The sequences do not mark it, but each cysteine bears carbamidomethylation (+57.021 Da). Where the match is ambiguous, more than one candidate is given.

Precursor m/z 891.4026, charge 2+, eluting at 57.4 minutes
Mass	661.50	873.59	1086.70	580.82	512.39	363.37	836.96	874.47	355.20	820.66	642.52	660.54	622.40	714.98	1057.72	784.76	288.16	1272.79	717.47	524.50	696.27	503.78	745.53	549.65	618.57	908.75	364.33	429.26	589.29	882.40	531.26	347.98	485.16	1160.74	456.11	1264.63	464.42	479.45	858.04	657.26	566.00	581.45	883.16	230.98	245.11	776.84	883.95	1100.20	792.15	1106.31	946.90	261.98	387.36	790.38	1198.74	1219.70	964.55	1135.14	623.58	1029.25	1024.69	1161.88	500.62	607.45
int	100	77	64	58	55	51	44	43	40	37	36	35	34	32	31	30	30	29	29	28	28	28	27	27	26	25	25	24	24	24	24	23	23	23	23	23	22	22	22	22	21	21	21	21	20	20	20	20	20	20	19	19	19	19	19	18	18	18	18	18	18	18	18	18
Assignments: 873.59 y_7; 1086.70 y_9 +NV; 1272.79 y_11 +DA; 363.37 b_4; 1024.69 b_10; 607.45 b_6-18; 1264.63 b_12-18; 874.47 y_7 M+1
Match: GGFTFDANVDEEQQPK (good, 90%)
PTMs: none | Precursor error: +0.1 ppm | Intensity explained: 18% | Cleavages seen: 5 of 15 | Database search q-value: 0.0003 | Source protein: Cytochrome c oxidase subunit 2 (Mchl_3587, B7KVJ9) | Species: Methylorubrum extorquens | Order not fixed by the main ion series: G1-T4, D6-A7, N8-V9, E11-K16

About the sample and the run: Organism(s): Methylorubrum extorquens PA1. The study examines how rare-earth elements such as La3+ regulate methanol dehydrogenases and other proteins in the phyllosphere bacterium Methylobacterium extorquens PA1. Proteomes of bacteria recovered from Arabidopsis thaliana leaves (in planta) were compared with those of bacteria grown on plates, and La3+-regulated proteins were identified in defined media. Recorded for this sample: strain: PA1; material: bacterial cells. The proteins underwent trypsin digestion. The peptide ions were fragmented by HCD; the mass spectrometer was Orbitrap Fusion. Fragment masses are of low resolution, good to about 0.5 m/z.